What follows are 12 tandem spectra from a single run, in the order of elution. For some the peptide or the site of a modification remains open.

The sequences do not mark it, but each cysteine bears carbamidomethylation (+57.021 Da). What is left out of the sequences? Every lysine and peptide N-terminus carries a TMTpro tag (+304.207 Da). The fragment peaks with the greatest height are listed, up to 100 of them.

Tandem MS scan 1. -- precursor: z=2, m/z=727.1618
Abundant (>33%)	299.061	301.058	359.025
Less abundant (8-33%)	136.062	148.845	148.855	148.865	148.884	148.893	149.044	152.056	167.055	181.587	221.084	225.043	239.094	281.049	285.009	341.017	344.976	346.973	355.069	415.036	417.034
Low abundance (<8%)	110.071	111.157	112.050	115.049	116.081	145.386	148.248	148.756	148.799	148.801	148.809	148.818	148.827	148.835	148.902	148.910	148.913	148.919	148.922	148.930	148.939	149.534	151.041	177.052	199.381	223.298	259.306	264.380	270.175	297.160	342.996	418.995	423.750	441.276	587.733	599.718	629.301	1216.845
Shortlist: no reliable match

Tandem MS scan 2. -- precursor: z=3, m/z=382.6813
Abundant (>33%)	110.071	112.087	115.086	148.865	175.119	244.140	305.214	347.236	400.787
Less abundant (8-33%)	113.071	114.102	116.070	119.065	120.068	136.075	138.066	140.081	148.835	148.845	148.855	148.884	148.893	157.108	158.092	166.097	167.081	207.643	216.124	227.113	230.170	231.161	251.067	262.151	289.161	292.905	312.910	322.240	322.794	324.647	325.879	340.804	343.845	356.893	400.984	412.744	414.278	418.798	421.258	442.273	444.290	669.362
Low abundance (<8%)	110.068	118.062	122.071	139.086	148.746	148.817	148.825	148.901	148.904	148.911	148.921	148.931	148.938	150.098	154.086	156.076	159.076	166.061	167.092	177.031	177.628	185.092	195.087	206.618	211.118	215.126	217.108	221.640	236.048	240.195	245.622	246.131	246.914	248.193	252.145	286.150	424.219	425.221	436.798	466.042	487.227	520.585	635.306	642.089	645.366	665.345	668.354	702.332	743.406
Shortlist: unidentified

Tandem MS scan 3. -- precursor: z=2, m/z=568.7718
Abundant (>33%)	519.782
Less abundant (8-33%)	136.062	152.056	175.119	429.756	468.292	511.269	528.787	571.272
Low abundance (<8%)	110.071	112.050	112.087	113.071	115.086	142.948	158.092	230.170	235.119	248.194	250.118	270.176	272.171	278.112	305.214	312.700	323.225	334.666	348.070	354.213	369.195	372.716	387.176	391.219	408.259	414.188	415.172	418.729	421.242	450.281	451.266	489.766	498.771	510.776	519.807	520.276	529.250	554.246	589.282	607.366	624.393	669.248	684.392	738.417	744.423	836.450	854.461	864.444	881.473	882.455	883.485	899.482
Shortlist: no confident match

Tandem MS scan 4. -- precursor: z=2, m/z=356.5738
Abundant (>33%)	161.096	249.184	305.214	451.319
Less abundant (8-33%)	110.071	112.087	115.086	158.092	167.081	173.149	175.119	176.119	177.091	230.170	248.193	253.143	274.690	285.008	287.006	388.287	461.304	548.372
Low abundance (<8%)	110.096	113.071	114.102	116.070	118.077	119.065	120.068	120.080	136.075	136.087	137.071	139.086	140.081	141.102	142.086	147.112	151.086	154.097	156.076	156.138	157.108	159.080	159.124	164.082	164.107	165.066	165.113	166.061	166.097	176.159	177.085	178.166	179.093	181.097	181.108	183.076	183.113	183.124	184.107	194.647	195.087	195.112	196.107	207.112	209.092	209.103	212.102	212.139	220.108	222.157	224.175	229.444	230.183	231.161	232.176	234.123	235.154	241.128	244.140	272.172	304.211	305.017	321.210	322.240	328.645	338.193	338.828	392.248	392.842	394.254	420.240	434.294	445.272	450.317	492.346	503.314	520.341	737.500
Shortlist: no reliable match

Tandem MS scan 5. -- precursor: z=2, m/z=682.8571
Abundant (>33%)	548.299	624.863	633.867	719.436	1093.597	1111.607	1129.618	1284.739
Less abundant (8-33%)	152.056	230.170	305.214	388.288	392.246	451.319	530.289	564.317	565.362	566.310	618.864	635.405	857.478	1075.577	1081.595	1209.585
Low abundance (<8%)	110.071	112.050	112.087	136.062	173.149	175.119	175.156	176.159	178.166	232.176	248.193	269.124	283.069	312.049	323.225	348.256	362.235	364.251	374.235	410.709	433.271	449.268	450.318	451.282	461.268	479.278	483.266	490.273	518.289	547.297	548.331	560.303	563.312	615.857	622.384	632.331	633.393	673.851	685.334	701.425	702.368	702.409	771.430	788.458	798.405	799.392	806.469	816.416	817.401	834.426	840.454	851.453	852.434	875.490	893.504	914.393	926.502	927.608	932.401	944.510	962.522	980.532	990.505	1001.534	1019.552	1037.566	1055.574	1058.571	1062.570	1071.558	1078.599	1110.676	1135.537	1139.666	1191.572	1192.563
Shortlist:
1. SS[Phospho]GGGPSK, tentative, 40%
2. QDGGAT[Phospho]K, speculative, 25%
Peak assignments for the first candidate: precursor-98^2 633.87, y1 451.32, b1 392.25, intact tag 305.21, y3 635.41, b5-98 632.33, y6-18 788.46, b7-98 816.42, y7-98 875.49, b2-98 461.27, precursor-18^2 673.85, a1 364.25, y6 806.47, b3-98 518.29, b7 914.39

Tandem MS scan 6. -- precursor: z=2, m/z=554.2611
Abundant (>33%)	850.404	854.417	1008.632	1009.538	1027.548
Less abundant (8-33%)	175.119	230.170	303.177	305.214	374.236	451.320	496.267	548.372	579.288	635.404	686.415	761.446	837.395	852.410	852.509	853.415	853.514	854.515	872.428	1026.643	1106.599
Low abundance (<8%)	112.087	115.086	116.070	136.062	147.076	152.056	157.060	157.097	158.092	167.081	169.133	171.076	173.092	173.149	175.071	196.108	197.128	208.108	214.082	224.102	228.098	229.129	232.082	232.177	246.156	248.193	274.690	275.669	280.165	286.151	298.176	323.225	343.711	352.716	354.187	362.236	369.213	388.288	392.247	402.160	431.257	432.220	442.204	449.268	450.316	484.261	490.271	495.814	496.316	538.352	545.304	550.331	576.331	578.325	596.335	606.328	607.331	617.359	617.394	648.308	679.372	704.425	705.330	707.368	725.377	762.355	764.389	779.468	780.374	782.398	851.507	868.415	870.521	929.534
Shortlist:
1. GS[Phospho]FEGAR, good, 90%
Monoisotopic mass: 1106.5082 Da
Share of listed intensity explained: 13%
Peak assignments: y3 303.18, y1 175.12, intact tag 305.21, y5 579.29, b5-98 764.39, b2-98 431.26, b3-98 578.33, y1-17 158.09, b4-98 707.37, y3-17 286.15, y4 432.22, y2-17 229.13, b1 362.24, immonium R-17 112.09, y2 246.16, a3 648.31

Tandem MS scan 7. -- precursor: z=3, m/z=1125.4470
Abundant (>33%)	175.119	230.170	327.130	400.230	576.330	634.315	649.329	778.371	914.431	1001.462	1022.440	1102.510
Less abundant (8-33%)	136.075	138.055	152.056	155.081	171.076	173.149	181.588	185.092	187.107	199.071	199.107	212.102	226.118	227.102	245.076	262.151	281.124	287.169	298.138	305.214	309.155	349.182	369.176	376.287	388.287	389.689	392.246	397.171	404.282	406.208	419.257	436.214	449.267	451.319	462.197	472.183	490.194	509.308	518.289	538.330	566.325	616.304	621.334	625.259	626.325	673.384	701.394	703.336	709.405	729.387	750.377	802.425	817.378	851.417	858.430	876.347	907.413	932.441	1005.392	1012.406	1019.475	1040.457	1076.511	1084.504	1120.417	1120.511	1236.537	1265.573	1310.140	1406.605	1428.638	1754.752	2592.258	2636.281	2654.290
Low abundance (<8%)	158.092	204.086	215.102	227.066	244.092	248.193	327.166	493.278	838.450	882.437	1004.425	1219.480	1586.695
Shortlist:
1. SGS[Phospho]MEEDVDTSPGGDYYTSPNS[Phospho]PTSSSR, firm, 98%
Monoisotopic mass: 3373.3179 Da
Share of listed intensity explained: 53%
Peak assignments: y6 634.32, b7-98 1022.44, y9-98 914.43, internal-PGGD 327.13, y10-98 1001.46, b5-98 778.37, b4-98 649.33, y11-98 1102.51, y1 175.12, b3-98 518.29, intact tag 305.21, y7-98 703.34, b7 1120.42, b6-98 907.41, immonium Y 136.08, y12-98 1265.57, b1 392.25, internal-PN 212.10, b9-98 1236.54, y3 349.18, y8-98 817.38, y4 436.21, y9 1012.41, internal-PG 155.08, y13-98 1428.64, internal-PGGDY 490.19, y6-18 616.30, internal-DV-28 187.11, b2 449.27, y2 262.15, y17-98 1754.75, b5 876.35, internal-ED 245.08, internal-PT 199.11, b6 1005.39, internal-SP 185.09, internal-DV 215.10, y1-17 158.09, b8 1219.48, internal-ED-18 227.07

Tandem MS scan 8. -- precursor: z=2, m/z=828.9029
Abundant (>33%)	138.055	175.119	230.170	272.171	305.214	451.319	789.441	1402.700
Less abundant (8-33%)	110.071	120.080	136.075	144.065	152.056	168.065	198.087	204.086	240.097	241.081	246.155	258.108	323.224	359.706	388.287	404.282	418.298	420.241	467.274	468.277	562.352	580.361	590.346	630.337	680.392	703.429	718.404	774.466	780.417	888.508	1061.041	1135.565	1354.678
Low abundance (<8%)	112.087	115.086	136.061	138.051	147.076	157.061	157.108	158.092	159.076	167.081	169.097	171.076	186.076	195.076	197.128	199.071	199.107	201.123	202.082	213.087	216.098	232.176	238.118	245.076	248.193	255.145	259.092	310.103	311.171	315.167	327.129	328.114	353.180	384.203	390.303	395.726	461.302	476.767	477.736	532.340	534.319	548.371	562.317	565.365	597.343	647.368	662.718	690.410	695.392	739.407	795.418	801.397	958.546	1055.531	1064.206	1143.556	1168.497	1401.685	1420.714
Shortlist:
1. LFDDS[Phospho]DEK, good, 85%
Monoisotopic mass: 1655.7941 Da
Share of listed intensity explained: 17%
Peak assignments: intact tag 305.21, y1 451.32, y2 580.36, b1 418.30, immonium F 120.08, y2-18 562.35, b3 680.39, a1 390.30, b4 795.42, b2 565.37, y3 695.39

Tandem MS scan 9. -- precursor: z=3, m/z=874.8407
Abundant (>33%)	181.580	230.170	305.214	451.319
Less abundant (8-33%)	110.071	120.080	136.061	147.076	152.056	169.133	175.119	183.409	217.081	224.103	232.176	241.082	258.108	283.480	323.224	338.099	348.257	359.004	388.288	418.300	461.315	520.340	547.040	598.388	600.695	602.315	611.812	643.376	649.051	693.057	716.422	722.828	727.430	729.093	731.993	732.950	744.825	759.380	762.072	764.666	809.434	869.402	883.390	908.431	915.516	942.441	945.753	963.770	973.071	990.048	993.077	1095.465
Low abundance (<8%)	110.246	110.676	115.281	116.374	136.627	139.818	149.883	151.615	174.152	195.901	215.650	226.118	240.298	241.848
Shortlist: not identified

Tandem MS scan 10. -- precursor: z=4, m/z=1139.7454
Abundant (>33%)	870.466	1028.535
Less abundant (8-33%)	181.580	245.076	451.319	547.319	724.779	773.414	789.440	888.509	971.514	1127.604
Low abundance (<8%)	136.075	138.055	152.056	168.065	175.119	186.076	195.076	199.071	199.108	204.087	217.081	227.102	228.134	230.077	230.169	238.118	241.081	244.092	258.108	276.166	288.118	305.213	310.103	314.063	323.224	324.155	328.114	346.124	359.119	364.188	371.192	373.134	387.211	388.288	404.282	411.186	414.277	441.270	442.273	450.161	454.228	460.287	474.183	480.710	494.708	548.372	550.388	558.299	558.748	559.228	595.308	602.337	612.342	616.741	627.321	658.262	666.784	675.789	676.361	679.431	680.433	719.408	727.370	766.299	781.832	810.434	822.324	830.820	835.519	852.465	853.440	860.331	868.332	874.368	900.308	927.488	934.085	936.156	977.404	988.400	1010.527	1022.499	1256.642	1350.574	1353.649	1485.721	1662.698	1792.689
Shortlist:
1. HTS[Phospho]DYEDTDTEGGAYTDQELDETLNDEVGTPPESAITR, fair, 70%
2. HT[Phospho]SDYEDTDTEGGAYTDQELDETLNDEVGTPPESAITR, speculative, 30%
Peak assignments for the first candidate: y8 870.47, y10 1028.54, y7 773.41, y5 547.32, b9^2 724.78, y11 1127.60, internal-ED 245.08, y9 971.51, y6 676.36, y1 175.12, y8-17 853.44, b1 442.27, b13 1792.69, y7^2 387.21, b4-98 727.37, internal-DT 217.08, immonium Y 136.08, b6^2 559.23, y10-18 1010.53, y2 276.17, internal-QE 258.11, b7^2 616.74, internal-PPES 411.19, y12 1256.64, internal-EDT 346.12, intact tag 305.21, b8-18^2 658.26, internal-NDE 359.12, internal-EDT-18 328.11, y14 1485.72, b10-18^2 766.30, b9-98 1350.57, a1 414.28, internal-TDQE 474.18, internal-TP 199.11, internal-DQ 244.09, b5^2 494.71, b5 988.40, internal-ND 230.08, b11-18^2 830.82, b9-98^2 675.79, internal-TEG 288.12, internal-PE 227.10, internal-DQE 373.13, internal-QEL 371.19, internal-PPESAI 595.31, internal-PPE 324.16, b3-98 612.34, b12^2 868.33, internal-DT-18 199.07, b4-98^2 364.19, internal-LN 228.13, y4 460.29

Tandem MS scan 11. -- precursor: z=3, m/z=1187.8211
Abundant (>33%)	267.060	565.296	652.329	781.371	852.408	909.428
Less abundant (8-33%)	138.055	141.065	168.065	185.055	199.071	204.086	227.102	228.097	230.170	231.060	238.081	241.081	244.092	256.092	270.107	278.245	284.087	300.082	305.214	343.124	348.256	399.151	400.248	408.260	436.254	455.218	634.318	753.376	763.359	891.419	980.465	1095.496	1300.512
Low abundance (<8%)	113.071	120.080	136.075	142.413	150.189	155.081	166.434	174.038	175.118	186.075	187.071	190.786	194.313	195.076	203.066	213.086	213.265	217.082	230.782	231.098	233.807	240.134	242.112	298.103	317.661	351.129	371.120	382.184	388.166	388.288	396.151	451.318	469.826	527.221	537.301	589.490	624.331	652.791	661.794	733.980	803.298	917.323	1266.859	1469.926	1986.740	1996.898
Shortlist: no peptide assigned

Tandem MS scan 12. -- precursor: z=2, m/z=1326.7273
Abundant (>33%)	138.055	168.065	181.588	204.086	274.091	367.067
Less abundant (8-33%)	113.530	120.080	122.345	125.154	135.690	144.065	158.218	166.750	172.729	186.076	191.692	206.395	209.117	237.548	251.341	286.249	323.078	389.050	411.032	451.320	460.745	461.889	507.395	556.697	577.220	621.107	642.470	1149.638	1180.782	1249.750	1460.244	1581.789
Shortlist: not identified

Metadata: Sample species: Mus musculus. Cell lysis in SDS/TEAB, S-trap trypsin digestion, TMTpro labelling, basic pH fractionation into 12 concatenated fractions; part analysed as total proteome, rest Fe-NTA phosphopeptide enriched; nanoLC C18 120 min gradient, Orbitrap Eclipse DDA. Sample details: material: chondrocytes; extract: phosphopeptide enriched (Fe-NTA); fraction: 08. Protein cleavage by trypsin.